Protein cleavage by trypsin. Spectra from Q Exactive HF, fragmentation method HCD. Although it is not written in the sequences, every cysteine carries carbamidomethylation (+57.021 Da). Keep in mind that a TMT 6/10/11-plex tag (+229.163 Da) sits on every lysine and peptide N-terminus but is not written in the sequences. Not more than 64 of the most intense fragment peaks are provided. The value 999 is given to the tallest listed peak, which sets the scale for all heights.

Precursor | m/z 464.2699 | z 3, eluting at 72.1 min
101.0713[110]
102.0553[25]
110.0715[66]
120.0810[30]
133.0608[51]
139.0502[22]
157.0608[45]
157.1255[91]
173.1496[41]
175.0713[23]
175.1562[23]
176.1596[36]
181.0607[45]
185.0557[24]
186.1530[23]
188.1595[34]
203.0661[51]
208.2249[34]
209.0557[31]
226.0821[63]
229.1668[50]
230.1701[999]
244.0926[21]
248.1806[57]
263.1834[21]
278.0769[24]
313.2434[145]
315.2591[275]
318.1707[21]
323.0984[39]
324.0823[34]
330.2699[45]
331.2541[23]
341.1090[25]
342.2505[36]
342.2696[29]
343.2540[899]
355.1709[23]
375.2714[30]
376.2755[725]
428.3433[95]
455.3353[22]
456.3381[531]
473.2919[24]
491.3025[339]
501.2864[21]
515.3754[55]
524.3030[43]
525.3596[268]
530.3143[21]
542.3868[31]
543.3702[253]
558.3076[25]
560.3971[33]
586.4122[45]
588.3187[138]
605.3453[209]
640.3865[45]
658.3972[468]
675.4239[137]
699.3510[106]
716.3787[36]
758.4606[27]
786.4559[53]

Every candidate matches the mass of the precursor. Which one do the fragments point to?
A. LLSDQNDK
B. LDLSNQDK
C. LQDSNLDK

Candidate A. The b and y ions that match come to 8 for A, 4 for B and 3 for C.

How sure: 0.99
Fragment matches:
- 376.2755: y1 +K
- 491.3025: y2 +D
- 605.3453: y3 +N
- 343.2540: b1 +L
- 456.3381: b2 +L
- 543.3702: b3 +S
- 658.3972: b4 +D
- 786.4559: b5 +Q
- 473.2919: y2-H2O
- 588.3187: y3-NH3
- 716.3787: y4-NH3
- 525.3596: b3-H2O
- 640.3865: b4-H2O
- 315.2591: a1
- 428.3433: a2
- 515.3754: a3
- 758.4606: a5
- 175.0713: int. SD-CO
- 185.0557: int. SD-H2O
- 203.0661: int. SD
- 244.0926: int. DQ
- 101.0713: immonium Q
- 230.1701: cleaved tag